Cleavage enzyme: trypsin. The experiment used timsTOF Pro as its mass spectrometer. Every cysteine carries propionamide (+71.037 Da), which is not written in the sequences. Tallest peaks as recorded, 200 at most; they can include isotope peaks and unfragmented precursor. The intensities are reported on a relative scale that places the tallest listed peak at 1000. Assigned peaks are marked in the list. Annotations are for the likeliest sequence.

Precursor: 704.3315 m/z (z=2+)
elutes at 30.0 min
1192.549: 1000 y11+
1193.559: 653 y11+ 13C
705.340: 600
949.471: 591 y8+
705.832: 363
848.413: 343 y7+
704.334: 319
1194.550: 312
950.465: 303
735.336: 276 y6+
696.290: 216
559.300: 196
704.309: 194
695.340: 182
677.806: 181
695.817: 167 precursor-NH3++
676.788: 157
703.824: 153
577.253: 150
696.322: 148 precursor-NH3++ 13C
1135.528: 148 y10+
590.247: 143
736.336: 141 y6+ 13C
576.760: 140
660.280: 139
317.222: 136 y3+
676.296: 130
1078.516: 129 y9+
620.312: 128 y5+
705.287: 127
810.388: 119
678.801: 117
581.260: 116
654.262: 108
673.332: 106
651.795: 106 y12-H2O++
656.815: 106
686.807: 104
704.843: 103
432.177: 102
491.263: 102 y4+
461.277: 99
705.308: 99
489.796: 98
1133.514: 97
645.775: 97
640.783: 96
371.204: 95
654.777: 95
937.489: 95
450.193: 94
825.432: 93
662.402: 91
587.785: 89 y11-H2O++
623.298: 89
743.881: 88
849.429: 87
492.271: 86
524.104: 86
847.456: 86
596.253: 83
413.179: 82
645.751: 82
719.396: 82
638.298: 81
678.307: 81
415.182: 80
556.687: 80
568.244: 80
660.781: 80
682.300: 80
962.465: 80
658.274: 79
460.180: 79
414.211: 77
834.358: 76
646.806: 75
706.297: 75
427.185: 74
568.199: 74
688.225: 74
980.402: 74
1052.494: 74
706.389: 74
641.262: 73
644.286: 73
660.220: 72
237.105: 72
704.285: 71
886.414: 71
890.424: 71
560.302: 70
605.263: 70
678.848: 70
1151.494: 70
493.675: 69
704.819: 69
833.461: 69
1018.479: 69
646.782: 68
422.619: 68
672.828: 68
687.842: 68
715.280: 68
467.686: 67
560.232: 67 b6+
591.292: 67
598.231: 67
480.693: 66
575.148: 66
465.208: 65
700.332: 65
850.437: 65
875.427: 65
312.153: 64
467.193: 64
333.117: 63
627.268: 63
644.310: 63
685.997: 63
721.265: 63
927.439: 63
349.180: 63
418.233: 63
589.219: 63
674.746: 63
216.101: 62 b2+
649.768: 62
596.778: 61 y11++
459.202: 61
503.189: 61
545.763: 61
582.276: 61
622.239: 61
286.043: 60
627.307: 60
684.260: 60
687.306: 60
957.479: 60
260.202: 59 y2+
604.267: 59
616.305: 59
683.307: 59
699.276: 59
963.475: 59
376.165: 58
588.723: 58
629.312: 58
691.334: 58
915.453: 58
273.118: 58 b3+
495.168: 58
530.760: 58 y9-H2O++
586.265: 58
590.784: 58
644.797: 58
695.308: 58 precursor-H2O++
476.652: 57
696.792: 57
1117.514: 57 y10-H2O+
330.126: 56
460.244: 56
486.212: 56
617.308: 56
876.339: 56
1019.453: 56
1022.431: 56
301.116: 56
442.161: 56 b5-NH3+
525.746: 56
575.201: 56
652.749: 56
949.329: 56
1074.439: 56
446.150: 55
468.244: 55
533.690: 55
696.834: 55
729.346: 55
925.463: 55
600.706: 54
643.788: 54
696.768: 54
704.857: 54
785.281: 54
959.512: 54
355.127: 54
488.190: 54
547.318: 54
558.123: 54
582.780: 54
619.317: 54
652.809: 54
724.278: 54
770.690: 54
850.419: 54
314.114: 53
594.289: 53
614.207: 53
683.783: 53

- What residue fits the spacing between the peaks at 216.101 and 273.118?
  It works out to 57.017, which fits glycine (G) (residue mass 57.021).

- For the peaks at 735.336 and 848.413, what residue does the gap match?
  The distance between the peaks is 113.077, which fits the residue mass of leucine or isoleucine (L/I), 113.084.

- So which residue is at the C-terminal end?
  K, that is, lysine.

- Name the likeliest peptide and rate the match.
  - SQGGETLDECGLK | very strong, 99%

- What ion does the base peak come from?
  m/z: 1192.549 | Ion: y11+ | Description: the last 11 residues (GGETLDECGLK), charge 1+

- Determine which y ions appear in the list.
  y2, y3, y4, y5, y6, y7, y8, y9, y10 and y11.

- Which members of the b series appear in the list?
  b2, b3 and b6.

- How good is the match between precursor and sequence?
  The m/z calculates to 704.3247, so the error is +9.7 ppm.